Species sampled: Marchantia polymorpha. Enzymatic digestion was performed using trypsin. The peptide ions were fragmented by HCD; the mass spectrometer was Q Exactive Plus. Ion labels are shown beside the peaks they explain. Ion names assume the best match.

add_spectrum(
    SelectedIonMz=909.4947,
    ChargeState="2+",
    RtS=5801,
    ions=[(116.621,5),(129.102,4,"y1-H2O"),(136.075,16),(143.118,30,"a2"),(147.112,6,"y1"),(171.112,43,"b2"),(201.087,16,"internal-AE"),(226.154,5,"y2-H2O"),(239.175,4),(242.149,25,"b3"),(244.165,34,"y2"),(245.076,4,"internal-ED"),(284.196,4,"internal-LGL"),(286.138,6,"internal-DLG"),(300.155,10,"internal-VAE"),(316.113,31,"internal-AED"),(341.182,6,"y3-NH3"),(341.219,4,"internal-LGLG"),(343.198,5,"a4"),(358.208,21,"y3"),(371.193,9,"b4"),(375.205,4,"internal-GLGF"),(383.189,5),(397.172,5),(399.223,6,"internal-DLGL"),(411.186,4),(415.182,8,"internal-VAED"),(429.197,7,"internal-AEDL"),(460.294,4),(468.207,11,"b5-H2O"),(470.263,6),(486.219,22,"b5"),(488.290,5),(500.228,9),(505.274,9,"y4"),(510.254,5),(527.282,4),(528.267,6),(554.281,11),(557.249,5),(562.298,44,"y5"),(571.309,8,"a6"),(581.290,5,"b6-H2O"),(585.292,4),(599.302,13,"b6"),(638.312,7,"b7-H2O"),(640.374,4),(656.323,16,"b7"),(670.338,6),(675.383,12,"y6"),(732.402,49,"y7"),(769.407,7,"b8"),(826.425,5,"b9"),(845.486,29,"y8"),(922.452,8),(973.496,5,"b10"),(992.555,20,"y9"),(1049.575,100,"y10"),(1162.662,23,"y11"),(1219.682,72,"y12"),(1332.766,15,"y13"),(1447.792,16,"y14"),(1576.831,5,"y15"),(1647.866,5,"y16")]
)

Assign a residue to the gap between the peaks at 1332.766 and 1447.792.
Observed difference: 115.026. Matching residue: aspartate (D). Residue mass: 115.027.

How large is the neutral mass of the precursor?
The expression (m/z − 1.00728) × 2 evaluates to 1816.975 Da.

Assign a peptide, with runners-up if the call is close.
AVAEDLGLGFLGIGFNPK
Chance of being right: 99%

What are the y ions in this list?
y1, y2, y3, y4, y5, y6, y7, y8, y9, y10, y11, y12, y13, y14, y15 and y16.